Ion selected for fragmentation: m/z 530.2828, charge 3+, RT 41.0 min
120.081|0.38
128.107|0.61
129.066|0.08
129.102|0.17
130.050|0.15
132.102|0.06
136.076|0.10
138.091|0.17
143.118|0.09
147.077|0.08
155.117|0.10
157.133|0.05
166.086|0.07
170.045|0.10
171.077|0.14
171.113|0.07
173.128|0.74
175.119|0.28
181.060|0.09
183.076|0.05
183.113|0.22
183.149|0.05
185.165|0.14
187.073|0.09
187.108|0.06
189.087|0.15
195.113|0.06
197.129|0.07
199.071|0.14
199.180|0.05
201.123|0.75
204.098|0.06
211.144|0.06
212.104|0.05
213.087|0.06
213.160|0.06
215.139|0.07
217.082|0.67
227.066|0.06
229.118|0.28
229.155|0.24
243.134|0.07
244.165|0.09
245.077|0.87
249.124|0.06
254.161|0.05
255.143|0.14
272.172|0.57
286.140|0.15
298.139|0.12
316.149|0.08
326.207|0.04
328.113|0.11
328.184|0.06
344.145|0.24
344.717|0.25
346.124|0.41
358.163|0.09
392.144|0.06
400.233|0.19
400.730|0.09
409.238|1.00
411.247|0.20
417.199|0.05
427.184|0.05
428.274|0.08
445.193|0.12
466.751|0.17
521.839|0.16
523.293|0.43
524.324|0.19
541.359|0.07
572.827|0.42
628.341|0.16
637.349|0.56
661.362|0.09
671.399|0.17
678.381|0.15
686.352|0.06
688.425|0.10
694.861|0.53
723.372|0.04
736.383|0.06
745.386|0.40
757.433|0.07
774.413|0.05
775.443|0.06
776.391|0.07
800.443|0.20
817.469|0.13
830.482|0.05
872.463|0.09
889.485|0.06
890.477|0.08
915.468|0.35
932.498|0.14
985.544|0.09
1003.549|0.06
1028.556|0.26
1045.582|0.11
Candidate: VTDEVLDEFLRPR
Certainty: confident, 99%
Other contenders: none
Calculated monoisotopic mass: 1587.8257 Da
Explained intensity: 72%
Backbone bonds with an ion: 12 of 12
Observed mass: 1587.827 Da
Interpreted peaks:
- y1 +R, 175.119
- y2 +P, 272.172
- y3 +R, 428.274
- y4 +L, 541.359
- y5 +F, 688.425
- y5++, 344.717
- y6 +E, 817.469
- y6++, 409.238
- y7 +D, 932.498
- y7++, 466.751
- y8 +L, 1045.582
- y8++, 523.293
- y9++ +V, 572.827
- y10++ +E, 637.349
- y11++ +D, 694.861
- y12++ +T, 745.386
- b2 +VT, 201.123
- b3 +D, 316.149
- b4 +E, 445.193
- y2-H2O, 254.161
- y2-NH3, 255.143
- y3-NH3, 411.247
- y5-NH3, 671.399
- y6-NH3, 800.443
- y6-H2O++, 400.233
- y7-NH3, 915.468
- y8-NH3, 1028.556
- y10-H2O++, 628.341
- y11-NH3++, 686.352
- y12-H2O++, 736.383
- b2-H2O, 183.113
- b3-H2O, 298.139
- b4-H2O, 427.184
- a2, 173.128
- a4, 417.199
- int. VL-CO, 185.165
- int. TD-CO, 189.087
- int. TD-H2O, 199.071
- int. VL, 213.160
- int. TD, 217.082
- int. DE-H2O, 227.066
- int. EV, 229.118
- int. DE, 245.077
- int. TDE-H2O, 328.113
- int. VLD, 328.184
- int. DEV, 344.145
- int. TDE, 346.124
- int. LDE, 358.163
- int. DEF, 392.144
- imm F, 120.081

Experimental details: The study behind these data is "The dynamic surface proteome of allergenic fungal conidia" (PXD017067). Proteins were proteolysed with trypsin. MS/MS acquired on Q Exactive.